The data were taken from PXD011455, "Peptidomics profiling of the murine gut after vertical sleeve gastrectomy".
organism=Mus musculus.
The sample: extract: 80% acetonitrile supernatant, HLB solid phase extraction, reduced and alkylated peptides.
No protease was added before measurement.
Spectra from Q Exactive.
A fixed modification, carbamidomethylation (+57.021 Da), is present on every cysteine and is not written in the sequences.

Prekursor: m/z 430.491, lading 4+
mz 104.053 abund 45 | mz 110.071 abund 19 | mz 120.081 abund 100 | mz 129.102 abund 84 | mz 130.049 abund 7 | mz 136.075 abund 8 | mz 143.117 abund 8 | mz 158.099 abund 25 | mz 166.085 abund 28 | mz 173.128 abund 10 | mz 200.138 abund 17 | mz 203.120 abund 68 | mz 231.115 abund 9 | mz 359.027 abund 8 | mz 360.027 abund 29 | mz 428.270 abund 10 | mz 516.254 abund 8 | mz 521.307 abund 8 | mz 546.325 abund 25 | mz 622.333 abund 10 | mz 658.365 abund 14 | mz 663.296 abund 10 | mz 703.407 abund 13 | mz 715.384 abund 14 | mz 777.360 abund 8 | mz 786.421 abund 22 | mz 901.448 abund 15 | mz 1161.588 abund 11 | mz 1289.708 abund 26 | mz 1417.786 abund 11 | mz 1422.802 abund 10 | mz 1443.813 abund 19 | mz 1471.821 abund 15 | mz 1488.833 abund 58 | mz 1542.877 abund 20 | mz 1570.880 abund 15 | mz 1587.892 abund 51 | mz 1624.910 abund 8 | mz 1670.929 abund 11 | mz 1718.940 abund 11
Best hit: MVAKKFLDAGHKLNF
Match probability: 99%
PTMs: none
Formula: C80H127N21O19S
Backbone bonds with an ion: 11 of 14
From protein: Protein disulfide-isomerase A3 (Pdia3, P27773)
Location: 285-299
Taxon: Mus musculus
Matched peaks: 166.09 [y1] | 521.31 [y4] | 658.37 [y5] | 715.38 [y6] | 786.42 [y7] | 901.45 [y8] | 1161.59 [y10] | 1289.71 [y11] | 1417.79 [y12] | 1488.83 [y13] | 1587.89 [y14] | 231.12 [b2] | 1570.88 [y14-NH3] | 203.12 [a2] | 1718.94 [p] | 200.14 [internal-AK] | 104.05 [Imm-M] | 110.07 [Imm-H] | 120.08 [Imm-F]